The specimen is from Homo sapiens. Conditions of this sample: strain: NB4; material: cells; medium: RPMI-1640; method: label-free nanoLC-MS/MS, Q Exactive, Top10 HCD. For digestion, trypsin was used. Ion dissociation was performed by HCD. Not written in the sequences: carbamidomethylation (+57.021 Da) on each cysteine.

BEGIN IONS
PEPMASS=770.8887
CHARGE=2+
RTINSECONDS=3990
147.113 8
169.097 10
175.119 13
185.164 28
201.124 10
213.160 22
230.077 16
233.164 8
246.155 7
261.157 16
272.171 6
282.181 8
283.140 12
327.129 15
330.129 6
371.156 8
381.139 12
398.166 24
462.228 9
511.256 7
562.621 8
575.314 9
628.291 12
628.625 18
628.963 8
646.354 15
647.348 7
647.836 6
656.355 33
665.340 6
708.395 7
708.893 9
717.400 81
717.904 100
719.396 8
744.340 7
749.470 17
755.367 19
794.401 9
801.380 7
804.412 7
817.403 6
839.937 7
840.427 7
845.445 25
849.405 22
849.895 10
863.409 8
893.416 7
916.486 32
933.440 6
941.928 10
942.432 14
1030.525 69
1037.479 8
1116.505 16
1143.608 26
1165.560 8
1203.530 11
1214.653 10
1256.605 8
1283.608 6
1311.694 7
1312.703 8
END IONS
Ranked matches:
#1 DNPALNAQAALSQ(+0.98)AR, probability 0.99
Modified residues: deamidation on Q13; Formula: C63H105N21O24; Calculated monoisotopic mass: 1539.7641 Da; Precursor mass error: -0.8 ppm; Explained intensity: 40%; Residues whose order the peaks leave open: D1-N2, Q8-A9, S12-Q13
Fragment annotation:
m/z 169.10: PA internal
m/z 175.12: y1
m/z 201.12: LS internal
m/z 230.08: b2
m/z 246.16: y2
m/z 282.18: PAL internal
m/z 283.14: NPA internal
m/z 327.13: b3
m/z 381.14: b4-NH3
m/z 398.17: b4
m/z 462.23: y4
m/z 511.26: b5
m/z 575.31: y5
m/z 646.35: y6
m/z 647.35: y13-H2O 2+
m/z 647.84: y13-NH3 2+
m/z 656.36: y13 2+
m/z 845.45: y8
m/z 916.49: y9
m/z 1030.53: y10
m/z 1143.61: y11
m/z 1214.65: y12
m/z 1311.69: y13
m/z 1312.70: y13 iso1